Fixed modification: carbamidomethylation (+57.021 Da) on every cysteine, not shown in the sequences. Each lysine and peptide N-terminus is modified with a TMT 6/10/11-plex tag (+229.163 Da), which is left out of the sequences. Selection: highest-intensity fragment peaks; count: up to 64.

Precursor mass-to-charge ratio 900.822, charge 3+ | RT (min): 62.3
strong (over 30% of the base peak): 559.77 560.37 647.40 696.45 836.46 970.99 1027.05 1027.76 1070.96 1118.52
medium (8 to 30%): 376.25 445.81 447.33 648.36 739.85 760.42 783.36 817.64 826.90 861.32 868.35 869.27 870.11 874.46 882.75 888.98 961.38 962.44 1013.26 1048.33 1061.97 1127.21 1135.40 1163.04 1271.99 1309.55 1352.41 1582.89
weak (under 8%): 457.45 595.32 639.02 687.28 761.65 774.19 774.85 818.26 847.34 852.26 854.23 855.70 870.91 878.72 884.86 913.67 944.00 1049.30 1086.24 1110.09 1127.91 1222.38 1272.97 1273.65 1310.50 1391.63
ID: KSSELDASDSSSSSNLSLAK (very high)
Mods: only the fixed ones; Calculated monoisotopic mass: 2699.4434 Da; Matched intensity: 53%; Cleavages seen: 13 of 19; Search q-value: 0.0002; Protein's organism: Homo sapiens; Order not shown by the fragments: K1-E4, L5-D6
Fragment matches:
* 376.25 = y1
* 445.81 = b4++
* 447.33 = y2
* 559.77 = b6++
* 560.37 = y3
* 595.32 = b7++
* 639.02 = b8++
* 647.40 = y4
* 648.36 = y4 iso1
* 696.45 = b9++
* 739.85 = b10++
* 760.42 = y5
* 826.90 = b12++
* 861.32 = b13-H2O++
* 874.46 = y6
* 961.38 = y17-H2O++ or y7
* 1027.76 = b16++
* 1061.97 = b17-H2O++
* 1070.96 = b17++
* 1118.52 = b6 or b18-H2O++
* 1163.04 = b19++
* 1309.55 = y11
* 1310.50 = y11 iso1
* 1391.63 = b9
* 1582.89 = y14

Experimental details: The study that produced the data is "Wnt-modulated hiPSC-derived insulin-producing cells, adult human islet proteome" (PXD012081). Sample from Homo sapiens. The sample: run type: fraction series; material: hiPSC-derived pancreatic endocrine cells and adult pancreatic islets (mixed in TMT pool); extract: basic pH reversed-phase peptide fraction. Digested with trypsin. Tandem mass spectra were obtained on Orbitrap Fusion by means of CID fragmentation. Low-resolution MS/MS; allow 0.5 m/z on fragment masses.